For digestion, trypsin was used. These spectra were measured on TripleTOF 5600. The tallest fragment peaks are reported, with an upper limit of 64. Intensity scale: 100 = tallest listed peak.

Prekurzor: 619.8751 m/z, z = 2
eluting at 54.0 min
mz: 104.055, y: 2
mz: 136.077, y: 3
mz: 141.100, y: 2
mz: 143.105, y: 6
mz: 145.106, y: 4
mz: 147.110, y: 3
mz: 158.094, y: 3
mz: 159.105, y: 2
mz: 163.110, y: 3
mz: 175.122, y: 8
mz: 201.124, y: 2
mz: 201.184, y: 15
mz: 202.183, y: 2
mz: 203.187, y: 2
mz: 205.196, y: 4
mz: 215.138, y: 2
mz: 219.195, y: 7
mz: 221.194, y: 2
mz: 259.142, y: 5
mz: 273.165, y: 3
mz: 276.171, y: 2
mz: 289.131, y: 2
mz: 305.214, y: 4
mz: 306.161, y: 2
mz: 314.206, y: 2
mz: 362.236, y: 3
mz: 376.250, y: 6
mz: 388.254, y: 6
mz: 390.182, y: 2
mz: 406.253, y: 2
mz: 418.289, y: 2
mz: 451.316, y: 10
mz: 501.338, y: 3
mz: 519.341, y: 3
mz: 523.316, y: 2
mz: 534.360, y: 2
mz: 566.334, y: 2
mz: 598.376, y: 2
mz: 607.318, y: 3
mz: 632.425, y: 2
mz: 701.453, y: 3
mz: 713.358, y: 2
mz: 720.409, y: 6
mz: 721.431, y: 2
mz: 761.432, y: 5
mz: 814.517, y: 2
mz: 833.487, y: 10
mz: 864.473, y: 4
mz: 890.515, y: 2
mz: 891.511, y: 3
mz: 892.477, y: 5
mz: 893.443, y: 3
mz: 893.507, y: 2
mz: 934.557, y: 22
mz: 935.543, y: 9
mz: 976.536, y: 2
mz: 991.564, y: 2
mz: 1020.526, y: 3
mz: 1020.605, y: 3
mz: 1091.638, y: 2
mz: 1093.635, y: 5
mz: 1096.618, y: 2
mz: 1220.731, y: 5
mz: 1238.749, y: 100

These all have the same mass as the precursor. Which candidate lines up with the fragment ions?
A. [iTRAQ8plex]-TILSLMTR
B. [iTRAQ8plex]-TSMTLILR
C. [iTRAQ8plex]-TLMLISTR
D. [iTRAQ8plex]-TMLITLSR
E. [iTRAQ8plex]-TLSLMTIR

A, [iTRAQ8plex]-TILSLMTR.

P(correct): 0.99
Labelled peaks:
ion	m/z
y1 +R	175.122
y2 +T	276.171
y5 +SLM	607.318
y6 +L	720.409
y7 +I	833.487
b1 +[iTRAQ8plex]-T	406.253
b2 +I	519.341
b3 +L	632.425
y1-NH3	158.094
y2-NH3	259.142
y3-NH3	390.182
b2-H2O	501.338
b4-H2O	701.453
b5-H2O	814.517
imm. M	104.055